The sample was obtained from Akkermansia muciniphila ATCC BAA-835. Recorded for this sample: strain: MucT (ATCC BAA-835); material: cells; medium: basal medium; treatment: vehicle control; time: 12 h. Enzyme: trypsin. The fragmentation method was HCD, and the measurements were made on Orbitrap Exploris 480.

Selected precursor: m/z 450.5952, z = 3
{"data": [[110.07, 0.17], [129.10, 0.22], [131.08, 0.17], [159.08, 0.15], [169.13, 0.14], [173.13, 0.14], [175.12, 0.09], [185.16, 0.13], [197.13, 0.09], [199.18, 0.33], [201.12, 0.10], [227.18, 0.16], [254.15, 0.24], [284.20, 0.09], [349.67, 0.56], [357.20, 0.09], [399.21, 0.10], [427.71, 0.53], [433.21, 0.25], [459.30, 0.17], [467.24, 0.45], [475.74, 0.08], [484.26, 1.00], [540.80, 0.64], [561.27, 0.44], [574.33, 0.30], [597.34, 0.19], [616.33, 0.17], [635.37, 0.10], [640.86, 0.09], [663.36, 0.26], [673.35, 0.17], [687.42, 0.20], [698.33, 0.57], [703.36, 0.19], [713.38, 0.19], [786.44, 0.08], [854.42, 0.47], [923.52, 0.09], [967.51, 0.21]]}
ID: RFYPVIDGKVR, probability 99%
Modifications: none
Intensity explained: 18%
Bonds covered: 6 of 10
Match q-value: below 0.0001
Species: Akkermansia muciniphila
Observed mass: 1348.764 Da
Residues the ladder does not order: F2-Y3, P4-V5, G8-V10
Assigned peaks:
  175.12 y1
  459.30 y4
  467.24 b3
  574.33 y5
  597.34 y10(2+)
  635.37 a5
  663.36 b5
  687.42 y6
Looks chimeric with: ASLLLGVHQGNSR/3 at m/z 451.25, with b2 159.08, y4 433.21, y5 561.27, y6 698.33, y8 854.42, y9 967.51